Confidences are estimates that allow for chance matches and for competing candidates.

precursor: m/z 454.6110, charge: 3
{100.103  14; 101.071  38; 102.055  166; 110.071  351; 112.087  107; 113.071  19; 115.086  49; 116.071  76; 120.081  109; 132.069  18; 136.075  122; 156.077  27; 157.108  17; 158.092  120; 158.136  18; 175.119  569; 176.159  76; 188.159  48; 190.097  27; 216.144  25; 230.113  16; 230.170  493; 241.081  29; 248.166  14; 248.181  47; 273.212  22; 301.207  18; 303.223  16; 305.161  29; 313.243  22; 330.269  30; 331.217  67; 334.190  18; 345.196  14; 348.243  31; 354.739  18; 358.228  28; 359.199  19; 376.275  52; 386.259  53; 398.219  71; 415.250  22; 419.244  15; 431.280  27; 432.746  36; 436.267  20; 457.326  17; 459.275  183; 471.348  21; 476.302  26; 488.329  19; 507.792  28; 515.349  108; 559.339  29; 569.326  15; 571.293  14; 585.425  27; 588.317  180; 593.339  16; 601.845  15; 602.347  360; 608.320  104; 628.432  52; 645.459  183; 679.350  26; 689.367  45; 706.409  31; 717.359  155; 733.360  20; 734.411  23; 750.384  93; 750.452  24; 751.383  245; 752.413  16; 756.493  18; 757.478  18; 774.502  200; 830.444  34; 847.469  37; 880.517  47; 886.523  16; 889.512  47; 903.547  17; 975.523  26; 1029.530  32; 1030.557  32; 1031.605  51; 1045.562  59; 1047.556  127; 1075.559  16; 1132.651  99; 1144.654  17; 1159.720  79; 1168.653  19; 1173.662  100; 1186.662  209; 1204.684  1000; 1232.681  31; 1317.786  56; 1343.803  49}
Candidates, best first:
1. (+229.16)-TQEELK(+229.16)R, 99%
Modified residues: a TMT 6/10/11-plex tag on the N-terminus and a TMT 6/10/11-plex tag on K6
Precursor mass error: +2.3 ppm
Explained intensity: 38%
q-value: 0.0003
Protein: Tumor susceptibility gene 101 protein (NEMVEDRAFT_v1g244032, A7SAT5)
Marked peaks: y1 (175.119); intact tag (230.170); y4 (774.502); b2 (459.275); y3 (645.459); b3 (588.317); E immonium (102.055); b4 (717.359); y1-NH3 (158.092); y2-NH3 (515.349); R-NH3 immonium (112.087); b1 (331.217); y3-NH3 (628.432); y6 (1031.605); a4 (689.367); Q immonium (101.071); b5 (830.444); y6-NH3^2 (507.792); a2 (431.280); y4-H2O (756.493); y4-NH3 (757.478); y1-H2O (157.108); y5 (903.547); a1 (303.223); y5-NH3 (886.523); b3-NH3 (571.293)

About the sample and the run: Species of origin: Nematostella vectensis. Conditions of this sample: material: decellularized mesoglea (extracellular matrix). The peptides result from digestion with trypsin. The mass spectrometer was Q Exactive.